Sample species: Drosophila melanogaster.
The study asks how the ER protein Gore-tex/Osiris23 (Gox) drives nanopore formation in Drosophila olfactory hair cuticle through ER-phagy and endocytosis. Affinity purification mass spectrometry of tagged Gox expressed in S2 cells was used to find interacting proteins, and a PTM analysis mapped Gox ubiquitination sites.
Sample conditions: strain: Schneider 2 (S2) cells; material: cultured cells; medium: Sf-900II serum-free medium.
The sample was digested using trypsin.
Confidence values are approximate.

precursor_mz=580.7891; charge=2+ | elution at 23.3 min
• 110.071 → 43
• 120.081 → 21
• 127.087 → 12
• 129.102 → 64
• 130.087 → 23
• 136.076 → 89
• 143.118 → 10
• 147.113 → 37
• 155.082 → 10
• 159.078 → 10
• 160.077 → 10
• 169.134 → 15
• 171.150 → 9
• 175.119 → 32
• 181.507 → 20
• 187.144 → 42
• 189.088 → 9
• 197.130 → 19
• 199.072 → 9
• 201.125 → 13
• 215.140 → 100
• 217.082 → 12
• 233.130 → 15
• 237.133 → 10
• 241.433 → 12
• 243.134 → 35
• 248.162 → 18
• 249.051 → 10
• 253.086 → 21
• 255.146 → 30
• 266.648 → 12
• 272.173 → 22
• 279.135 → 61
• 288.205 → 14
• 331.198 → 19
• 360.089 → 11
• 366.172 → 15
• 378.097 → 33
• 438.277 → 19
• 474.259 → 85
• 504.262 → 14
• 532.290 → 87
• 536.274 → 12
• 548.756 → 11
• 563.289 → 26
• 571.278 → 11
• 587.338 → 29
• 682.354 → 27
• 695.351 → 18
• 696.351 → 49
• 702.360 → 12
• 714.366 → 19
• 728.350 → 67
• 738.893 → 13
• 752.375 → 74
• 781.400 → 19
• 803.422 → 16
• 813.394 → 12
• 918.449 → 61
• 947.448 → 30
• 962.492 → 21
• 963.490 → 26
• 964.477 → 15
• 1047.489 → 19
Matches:
* LEDTDLPETK | almost certain, 99%
PTMs: none
Formula: C49H81N11O21
Theoretical neutral mass: 1159.5608 Da
Mass error: +2.4 ppm
Matched intensity: 29%
Cleavages seen: 8 of 9
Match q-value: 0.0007
Precursor neutral mass: 1159.564 Da
Residues whose order the peaks leave open: P7-E8
Assignments:
mz,ion
147.113,y1
248.162,y2
474.259,y4
587.338,y5
702.360,y6
803.422,y7
918.449,y8
1047.489,y9
243.134,b2
129.102,y1-H2O
130.087,y1-NH3
215.140,a2